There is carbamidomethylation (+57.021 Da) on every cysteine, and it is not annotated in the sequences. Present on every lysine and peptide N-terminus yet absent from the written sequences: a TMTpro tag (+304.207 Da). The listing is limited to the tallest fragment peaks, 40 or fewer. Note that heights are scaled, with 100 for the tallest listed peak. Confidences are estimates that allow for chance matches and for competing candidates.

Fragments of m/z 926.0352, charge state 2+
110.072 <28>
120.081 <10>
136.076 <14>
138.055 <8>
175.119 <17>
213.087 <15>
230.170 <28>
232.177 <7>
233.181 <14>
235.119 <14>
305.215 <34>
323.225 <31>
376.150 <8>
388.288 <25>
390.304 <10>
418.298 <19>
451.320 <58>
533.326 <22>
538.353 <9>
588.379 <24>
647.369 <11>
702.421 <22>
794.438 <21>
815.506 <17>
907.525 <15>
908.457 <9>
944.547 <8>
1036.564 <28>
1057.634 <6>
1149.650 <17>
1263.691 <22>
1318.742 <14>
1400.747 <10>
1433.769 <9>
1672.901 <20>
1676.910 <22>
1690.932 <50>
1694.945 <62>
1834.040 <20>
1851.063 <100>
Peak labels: H immonium = 110.072, F immonium = 120.081, whole tag = 305.215, a1+ = 390.304, b1+ = 418.298, y1+ = 451.320, b2+ = 533.326, y2+ = 588.379, b3+ = 647.369, y3+ = 702.421, b4+ = 794.438, y4+ = 815.506, b5+ = 907.525, y5+ = 944.547, b6+ = 1036.564, y6+ = 1057.634, b7+ = 1149.650, b8+ = 1263.691, y8+ = 1318.742, b9+ = 1400.747, y9+ = 1433.769, precursor+ = 1851.063
Best hit: LDNFLELNHK
Confidence: almost certain, 99%
Modified residues: only the fixed ones
Calculated mass: 1850.0547 Da
Precursor error: +0.6 ppm
Backbone bonds with an ion: 9 of 9
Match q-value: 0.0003
Residues whose order the peaks leave open: none

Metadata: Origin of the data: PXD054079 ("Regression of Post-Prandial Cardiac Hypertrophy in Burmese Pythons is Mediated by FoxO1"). Biological source: Python bivittatus. Sample conditions: material: heart ventricle tissue; mixed: pooled feeding timepoints (TMT multiplex). Digestion of the proteins employed trypsin. For these measurements the instrument was Q Exactive HF-X. Note that fragments of known charge are reported as if singly charged.